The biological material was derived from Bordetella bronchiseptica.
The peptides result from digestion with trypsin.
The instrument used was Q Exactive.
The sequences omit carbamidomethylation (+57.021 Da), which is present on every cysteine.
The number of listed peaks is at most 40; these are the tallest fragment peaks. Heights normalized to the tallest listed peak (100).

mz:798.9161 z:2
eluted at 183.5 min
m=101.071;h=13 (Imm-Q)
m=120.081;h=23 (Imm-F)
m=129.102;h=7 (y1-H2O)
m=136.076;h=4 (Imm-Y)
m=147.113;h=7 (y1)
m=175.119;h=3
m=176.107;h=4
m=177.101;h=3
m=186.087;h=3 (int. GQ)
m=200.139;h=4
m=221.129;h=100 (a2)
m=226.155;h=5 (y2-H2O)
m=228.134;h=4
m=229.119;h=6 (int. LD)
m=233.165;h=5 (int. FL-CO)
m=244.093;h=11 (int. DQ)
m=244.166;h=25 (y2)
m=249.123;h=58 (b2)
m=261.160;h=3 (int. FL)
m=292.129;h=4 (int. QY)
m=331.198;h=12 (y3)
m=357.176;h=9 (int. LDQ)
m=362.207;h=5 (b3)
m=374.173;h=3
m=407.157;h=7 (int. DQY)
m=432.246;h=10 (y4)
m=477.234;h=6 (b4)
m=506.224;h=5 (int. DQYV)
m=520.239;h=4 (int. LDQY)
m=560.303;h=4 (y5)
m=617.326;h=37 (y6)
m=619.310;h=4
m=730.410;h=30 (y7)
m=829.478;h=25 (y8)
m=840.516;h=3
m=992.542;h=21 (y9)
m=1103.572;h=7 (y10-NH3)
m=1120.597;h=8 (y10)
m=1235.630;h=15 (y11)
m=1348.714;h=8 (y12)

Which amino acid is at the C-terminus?
K = lysine.

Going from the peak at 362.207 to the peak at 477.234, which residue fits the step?
Gap 115.027: aspartate (D), residue mass 115.027.

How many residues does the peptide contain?
The peptide has 14 residues.

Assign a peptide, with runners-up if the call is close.
TFLDQYVIGQTSPK
Confidence in the match: almost certain
Competing matches: n/a

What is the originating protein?
ATP-dependent Clp protease ATP-binding subunit ClpX (clpX, Q7WK82), residues 72 to 85.